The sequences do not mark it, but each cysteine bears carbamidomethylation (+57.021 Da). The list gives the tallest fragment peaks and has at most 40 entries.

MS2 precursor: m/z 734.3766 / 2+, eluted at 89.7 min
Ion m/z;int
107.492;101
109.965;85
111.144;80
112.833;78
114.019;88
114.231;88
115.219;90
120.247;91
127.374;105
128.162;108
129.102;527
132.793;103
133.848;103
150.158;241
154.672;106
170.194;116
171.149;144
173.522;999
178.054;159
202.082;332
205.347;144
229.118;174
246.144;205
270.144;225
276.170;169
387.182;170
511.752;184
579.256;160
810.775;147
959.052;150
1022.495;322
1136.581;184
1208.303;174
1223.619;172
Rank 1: KFPSGTFEQISNL, 80%
Neutral mass: 1466.739 Da
Assigned peaks: y2 (246.144); b2 (276.170); b9 (1022.495); b9^2 (511.752); y2-NH3 (229.118)

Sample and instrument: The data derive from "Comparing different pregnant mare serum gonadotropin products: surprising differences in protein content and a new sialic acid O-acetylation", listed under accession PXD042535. Sample from Equus caballus. Sample details: material: pregnant mare serum gonadotropin product; product: company C. Proteins were cut into peptides with trypsin. The measurements were made on Q Exactive.